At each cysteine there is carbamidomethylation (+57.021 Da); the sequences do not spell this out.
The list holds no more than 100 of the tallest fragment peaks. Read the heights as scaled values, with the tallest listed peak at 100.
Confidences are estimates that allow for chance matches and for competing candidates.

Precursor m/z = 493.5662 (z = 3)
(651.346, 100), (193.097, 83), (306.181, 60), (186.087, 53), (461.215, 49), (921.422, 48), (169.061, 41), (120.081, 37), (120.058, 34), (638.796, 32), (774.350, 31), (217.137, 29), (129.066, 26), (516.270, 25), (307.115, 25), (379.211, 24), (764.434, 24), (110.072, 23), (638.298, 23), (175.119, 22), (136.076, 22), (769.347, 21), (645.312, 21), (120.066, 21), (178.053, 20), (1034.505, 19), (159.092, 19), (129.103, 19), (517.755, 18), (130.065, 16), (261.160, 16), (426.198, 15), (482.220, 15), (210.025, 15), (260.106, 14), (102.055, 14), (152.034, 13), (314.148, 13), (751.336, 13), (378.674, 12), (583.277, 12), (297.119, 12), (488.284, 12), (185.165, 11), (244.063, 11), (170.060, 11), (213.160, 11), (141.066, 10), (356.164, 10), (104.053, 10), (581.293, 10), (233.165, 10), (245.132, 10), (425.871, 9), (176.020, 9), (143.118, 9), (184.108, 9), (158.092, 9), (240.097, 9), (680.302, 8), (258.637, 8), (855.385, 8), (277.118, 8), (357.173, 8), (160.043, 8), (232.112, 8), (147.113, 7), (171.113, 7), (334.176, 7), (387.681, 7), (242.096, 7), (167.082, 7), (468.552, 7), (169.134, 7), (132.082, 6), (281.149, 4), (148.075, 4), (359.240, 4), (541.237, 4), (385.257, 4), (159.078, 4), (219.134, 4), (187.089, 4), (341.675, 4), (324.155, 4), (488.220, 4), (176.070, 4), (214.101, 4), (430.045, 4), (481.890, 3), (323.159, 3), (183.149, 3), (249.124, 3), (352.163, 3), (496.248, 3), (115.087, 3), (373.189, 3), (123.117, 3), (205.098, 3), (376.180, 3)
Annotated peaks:
ion	m/z
y1	175.12
y3	379.21
y4	516.27
y4²⁺	258.64
y5	645.31
y5²⁺	323.16
y6	774.35
y6²⁺	387.68
y7	921.42
y7²⁺	461.22
y8	1034.51
y8²⁺	517.76
y9²⁺	583.28
b2	186.09
b3	314.15
y6-H2O²⁺	378.67
y10-H2O²⁺	638.30
y10-NH3²⁺	638.80
b2-NH3	169.06
b3-NH3	297.12
a2	158.09
int. QMI	373.19
E immonium	102.06
M immonium	104.05
H immonium	110.07
F immonium	120.08
b2 isotope	187.09
Top hit: GQQMIFEEHGFR (firm, 99%)
Molecular formula: C65H95N19O19S
Bonds covered: 9 of 11
Precursor neutral mass: 1477.677 Da
Peptide ends: one end was not made by the enzyme

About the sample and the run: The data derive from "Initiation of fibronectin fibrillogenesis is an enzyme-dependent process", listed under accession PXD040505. The sample comes from Homo sapiens. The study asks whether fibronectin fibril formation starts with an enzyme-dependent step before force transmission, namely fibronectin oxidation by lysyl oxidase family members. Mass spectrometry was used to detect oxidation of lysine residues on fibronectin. Cleavage enzyme: trypsin. Ions fragmented via HCD.